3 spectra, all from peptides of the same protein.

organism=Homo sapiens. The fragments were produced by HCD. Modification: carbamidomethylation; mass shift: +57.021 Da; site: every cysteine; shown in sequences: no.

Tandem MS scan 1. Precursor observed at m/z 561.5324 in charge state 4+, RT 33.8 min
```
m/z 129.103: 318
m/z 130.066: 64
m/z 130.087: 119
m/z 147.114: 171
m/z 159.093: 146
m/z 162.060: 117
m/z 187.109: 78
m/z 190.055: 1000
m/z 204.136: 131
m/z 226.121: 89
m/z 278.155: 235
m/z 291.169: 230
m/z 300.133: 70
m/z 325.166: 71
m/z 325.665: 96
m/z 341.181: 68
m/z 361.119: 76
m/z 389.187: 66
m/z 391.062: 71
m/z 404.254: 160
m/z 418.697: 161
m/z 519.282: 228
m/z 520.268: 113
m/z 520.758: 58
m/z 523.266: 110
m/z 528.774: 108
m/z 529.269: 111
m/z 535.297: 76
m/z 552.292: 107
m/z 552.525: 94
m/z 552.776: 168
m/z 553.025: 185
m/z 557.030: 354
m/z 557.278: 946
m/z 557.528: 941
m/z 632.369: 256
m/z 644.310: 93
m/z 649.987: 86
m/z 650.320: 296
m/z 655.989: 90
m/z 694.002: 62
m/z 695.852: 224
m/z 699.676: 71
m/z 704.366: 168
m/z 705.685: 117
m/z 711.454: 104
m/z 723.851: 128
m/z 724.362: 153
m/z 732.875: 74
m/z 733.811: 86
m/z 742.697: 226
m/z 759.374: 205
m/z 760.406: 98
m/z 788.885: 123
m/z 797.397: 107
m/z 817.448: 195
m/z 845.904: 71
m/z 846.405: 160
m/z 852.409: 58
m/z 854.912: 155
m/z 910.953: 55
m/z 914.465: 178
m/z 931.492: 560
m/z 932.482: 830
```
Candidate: QGRPTWALRPEDGEDKEMK - 99%
Fragment assignments:
```
m/z 129.103: 318 y1-H2O
m/z 130.066: 64 ?
m/z 130.087: 119 y1-NH3
m/z 147.114: 171 y1
m/z 159.093: 146 imm(W)
m/z 162.060: 117 ?
m/z 187.109: 78 ?
m/z 190.055: 1000 ?
m/z 204.136: 131 ?
m/z 226.121: 89 ?
m/z 278.155: 235 y2
m/z 291.169: 230 ?
m/z 300.133: 70 ?
m/z 325.166: 71 b3-NH3
m/z 325.665: 96 y5++
m/z 341.181: 68 ?
m/z 361.119: 76 ?
m/z 389.187: 66 y3-H2O
m/z 391.062: 71 ?
m/z 404.254: 160 ?
m/z 418.697: 161 y7++
m/z 519.282: 228 ?
m/z 520.268: 113 ?
m/z 520.758: 58 ?
m/z 523.266: 110 b5-NH3
m/z 528.774: 108 ?
m/z 529.269: 111 ?
m/z 535.297: 76 y4
m/z 552.292: 107 ?
m/z 552.525: 94 ?
m/z 552.776: 168 ?
m/z 553.025: 185 ?
m/z 557.030: 354 p-H2O++++
m/z 557.278: 946 p-NH3++++
m/z 557.528: 941 p-NH3++++ isotope
m/z 632.369: 256 ?
m/z 644.310: 93 ?
m/z 649.987: 86 ?
m/z 650.320: 296 y5
m/z 655.989: 90 b17+++
m/z 694.002: 62 ?
m/z 695.852: 224 b12-NH3++
m/z 699.676: 71 b18+++
m/z 704.366: 168 b12++
m/z 705.685: 117 y18+++
m/z 711.454: 104 ?
m/z 723.851: 128 y12++
m/z 724.362: 153 b13-NH3++
m/z 732.875: 74 b13++
m/z 733.811: 86 ?
m/z 742.697: 226 ?
m/z 759.374: 205 y13++
m/z 760.406: 98 ?
m/z 788.885: 123 b14-NH3++
m/z 797.397: 107 ?
m/z 817.448: 195 ?
m/z 845.904: 71 b15-H2O++
m/z 846.405: 160 b15-NH3++
m/z 852.409: 58 y14++
m/z 854.912: 155 b15++
m/z 910.953: 55 ?
m/z 914.465: 178 ?
m/z 931.492: 560 ?
m/z 932.482: 830 ?
```

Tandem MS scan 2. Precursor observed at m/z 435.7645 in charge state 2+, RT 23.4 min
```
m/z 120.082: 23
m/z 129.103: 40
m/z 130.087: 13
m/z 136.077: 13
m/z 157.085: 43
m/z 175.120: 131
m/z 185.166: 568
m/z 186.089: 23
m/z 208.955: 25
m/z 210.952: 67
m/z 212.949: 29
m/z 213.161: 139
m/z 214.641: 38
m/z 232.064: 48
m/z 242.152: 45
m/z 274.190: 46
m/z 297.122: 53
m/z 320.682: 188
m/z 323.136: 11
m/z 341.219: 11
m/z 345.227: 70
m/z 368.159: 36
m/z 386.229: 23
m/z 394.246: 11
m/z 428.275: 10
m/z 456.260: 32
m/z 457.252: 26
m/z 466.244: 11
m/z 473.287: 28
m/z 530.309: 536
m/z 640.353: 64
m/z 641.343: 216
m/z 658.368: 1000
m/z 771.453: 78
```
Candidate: VIQGQAVR - 99%
Fragment assignments:
```
m/z 120.082: 23 ?
m/z 129.103: 40 ?
m/z 130.087: 13 ?
m/z 136.077: 13 ?
m/z 157.085: 43 ?
m/z 175.120: 131 y1
m/z 185.166: 568 a2
m/z 186.089: 23 QG internal
m/z 208.955: 25 ?
m/z 210.952: 67 ?
m/z 212.949: 29 ?
m/z 213.161: 139 b2
m/z 214.641: 38 ?
m/z 232.064: 48 ?
m/z 242.152: 45 IQ internal
m/z 274.190: 46 y2
m/z 297.122: 53 ?
m/z 320.682: 188 ?
m/z 323.136: 11 ?
m/z 341.219: 11 b3
m/z 345.227: 70 y3
m/z 368.159: 36 ?
m/z 386.229: 23 y7++
m/z 394.246: 11 ?
m/z 428.275: 10 ?
m/z 456.260: 32 y4-NH3
m/z 457.252: 26 ?
m/z 466.244: 11 ?
m/z 473.287: 28 y4
m/z 530.309: 536 y5
m/z 640.353: 64 ?
m/z 641.343: 216 y6-NH3
m/z 658.368: 1000 y6
m/z 771.453: 78 y7
```

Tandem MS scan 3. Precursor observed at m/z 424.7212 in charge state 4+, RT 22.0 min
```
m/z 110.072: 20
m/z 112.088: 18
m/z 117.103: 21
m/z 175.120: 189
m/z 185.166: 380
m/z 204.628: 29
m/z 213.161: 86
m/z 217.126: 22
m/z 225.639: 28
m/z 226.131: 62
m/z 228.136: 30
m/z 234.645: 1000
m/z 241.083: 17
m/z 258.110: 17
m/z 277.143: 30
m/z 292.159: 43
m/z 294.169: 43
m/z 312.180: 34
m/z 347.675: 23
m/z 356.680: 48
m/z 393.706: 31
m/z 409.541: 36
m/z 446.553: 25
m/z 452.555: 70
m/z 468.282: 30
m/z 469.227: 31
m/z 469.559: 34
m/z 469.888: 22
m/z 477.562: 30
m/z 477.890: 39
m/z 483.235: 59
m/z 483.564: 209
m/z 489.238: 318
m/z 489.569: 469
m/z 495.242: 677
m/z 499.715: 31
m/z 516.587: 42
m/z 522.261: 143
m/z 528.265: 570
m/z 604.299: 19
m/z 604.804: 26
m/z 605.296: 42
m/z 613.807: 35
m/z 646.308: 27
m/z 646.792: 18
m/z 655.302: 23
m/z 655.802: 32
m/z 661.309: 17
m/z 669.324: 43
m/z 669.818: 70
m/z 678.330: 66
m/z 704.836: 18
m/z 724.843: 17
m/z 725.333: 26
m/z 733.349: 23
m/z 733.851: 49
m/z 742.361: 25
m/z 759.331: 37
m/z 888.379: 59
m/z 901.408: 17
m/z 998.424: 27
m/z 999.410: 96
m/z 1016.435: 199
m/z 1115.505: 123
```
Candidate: IVQETQREEDHRR - 99%
Fragment assignments:
```
m/z 110.072: 20 imm(H)
m/z 112.088: 18 imm(R-NH3)
m/z 117.103: 21 ?
m/z 175.120: 189 y1
m/z 185.166: 380 a2
m/z 204.628: 29 ?
m/z 213.161: 86 b2
m/z 217.126: 22 ?
m/z 225.639: 28 ?
m/z 226.131: 62 y3-NH3++
m/z 228.136: 30 VQ internal
m/z 234.645: 1000 y3++
m/z 241.083: 17 ?
m/z 258.110: 17 QE internal
m/z 277.143: 30 ?
m/z 292.159: 43 y4++
m/z 294.169: 43 HR internal
m/z 312.180: 34 ?
m/z 347.675: 23 y5-H2O++
m/z 356.680: 48 y5++
m/z 393.706: 31 ?
m/z 409.541: 36 y9+++
m/z 446.553: 25 ?
m/z 452.555: 70 y10+++
m/z 468.282: 30 y3
m/z 469.227: 31 ?
m/z 469.559: 34 ?
m/z 469.888: 22 ?
m/z 477.562: 30 ?
m/z 477.890: 39 ?
m/z 483.235: 59 ?
m/z 483.564: 209 ?
m/z 489.238: 318 ?
m/z 489.569: 469 ?
m/z 495.242: 677 y11+++
m/z 499.715: 31 ?
m/z 516.587: 42 ?
m/z 522.261: 143 ?
m/z 528.265: 570 y12+++
m/z 604.299: 19 ?
m/z 604.804: 26 y9-H2O++
m/z 605.296: 42 y9-NH3++
m/z 613.807: 35 y9++
m/z 646.308: 27 ?
m/z 646.792: 18 ?
m/z 655.302: 23 ?
m/z 655.802: 32 ?
m/z 661.309: 17 ?
m/z 669.324: 43 y10-H2O++
m/z 669.818: 70 y10-NH3++
m/z 678.330: 66 y10++
m/z 704.836: 18 ?
m/z 724.843: 17 ?
m/z 725.333: 26 ?
m/z 733.349: 23 y11-H2O++
m/z 733.851: 49 y11-NH3++
m/z 742.361: 25 y11++
m/z 759.331: 37 ?
m/z 888.379: 59 ?
m/z 901.408: 17 ?
m/z 998.424: 27 ?
m/z 999.410: 96 ?
m/z 1016.435: 199 ?
m/z 1115.505: 123 ?
```

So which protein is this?
Mitotic interactor and substrate of PLK1 (MISP, Q8IVT2).

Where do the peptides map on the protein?
QGRPTWALRPEDGEDKEMK (104-122), VIQGQAVR (146-153), IVQETQREEDHRR (355-367).

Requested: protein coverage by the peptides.
Of 679 residues, they cover 40 (6%).